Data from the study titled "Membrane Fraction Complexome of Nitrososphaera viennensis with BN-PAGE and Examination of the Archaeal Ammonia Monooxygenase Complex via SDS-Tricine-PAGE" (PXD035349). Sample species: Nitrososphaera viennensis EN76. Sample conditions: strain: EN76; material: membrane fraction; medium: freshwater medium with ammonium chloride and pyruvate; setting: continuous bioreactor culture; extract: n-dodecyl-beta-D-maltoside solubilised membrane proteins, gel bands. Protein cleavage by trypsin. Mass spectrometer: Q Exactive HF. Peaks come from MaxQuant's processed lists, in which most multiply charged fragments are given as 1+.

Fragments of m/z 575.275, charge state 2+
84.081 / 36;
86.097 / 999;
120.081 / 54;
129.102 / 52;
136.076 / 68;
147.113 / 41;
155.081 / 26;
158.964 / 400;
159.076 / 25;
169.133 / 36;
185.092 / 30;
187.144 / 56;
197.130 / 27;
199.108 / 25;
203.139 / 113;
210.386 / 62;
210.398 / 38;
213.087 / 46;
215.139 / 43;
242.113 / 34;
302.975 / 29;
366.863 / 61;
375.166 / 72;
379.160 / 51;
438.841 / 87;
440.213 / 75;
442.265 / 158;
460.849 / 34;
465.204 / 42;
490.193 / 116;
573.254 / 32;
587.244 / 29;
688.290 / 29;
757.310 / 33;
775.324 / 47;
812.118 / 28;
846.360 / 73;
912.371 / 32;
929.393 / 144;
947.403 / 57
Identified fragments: y2 (203.139) | b2 (213.087) | b4 (490.193) | b5 (587.244) | b6 (688.290) | b7 (775.324) | b8 (846.360) | b9 (947.403) | b7-H2O (757.310) | b9-H2O (929.393) | a2 (185.092) | internal-SA (159.076) | internal-TL-CO (187.144) | internal-TL-H2O (197.130) | internal-PT (199.108) | internal-TL (215.139) | internal-PYN (375.166) | L/I immonium (86.097) | Y immonium (136.076)
Proposed peptide: DPYNPTSATLA 99%
Mods: none
Formula: C50H76N12O19
Calculated monoisotopic mass: 1148.5350 Da
Intensity explained: 59%
Backbone bonds with an ion: 7 of 10
Protein match: dolichyl-phosphooligosaccharide-protein glycotransferase (NVIE_025270, A0A060HUN4)
Taxon: Nitrososphaera viennensis
Measured neutral mass: 1148.535 Da
Order taken from the database: D1-P2, Y3-N4, L10-A11